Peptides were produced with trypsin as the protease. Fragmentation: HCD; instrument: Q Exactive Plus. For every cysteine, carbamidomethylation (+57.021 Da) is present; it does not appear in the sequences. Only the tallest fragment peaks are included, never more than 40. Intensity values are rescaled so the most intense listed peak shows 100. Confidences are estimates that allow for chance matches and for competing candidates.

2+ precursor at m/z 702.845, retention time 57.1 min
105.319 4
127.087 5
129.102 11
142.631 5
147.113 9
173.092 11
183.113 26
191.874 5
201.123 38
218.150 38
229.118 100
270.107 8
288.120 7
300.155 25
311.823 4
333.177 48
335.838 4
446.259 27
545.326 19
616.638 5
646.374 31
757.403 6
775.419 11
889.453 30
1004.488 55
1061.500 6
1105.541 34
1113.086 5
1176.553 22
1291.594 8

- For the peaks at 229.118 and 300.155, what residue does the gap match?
  A residue mass of 71.037, that of alanine (A), matches the observed gap of 71.037.

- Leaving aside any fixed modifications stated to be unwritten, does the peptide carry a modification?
  Modifications to report: none.

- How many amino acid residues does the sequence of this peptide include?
  13 residues long.

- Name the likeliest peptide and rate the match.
  LDATDNETVIDAK [almost certain]

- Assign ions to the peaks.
  229.118: b2+, 1004.488: y9+, 333.177: y3+, 218.150: y2+, 201.123: a2+, 1105.541: y10+, 646.374: y6+, 889.453: y8+, 446.259: y4+, 300.155: b3+, 545.326: y5+, 129.102: y1-H2O+, 775.419: y7+, 173.092: internal AT, 147.113: y1+, 270.107: internal DAT-H2O, 1291.594: y12+, 288.120: internal DAT, 757.403: y7-H2O+

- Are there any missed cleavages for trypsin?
  Missed sites: 0.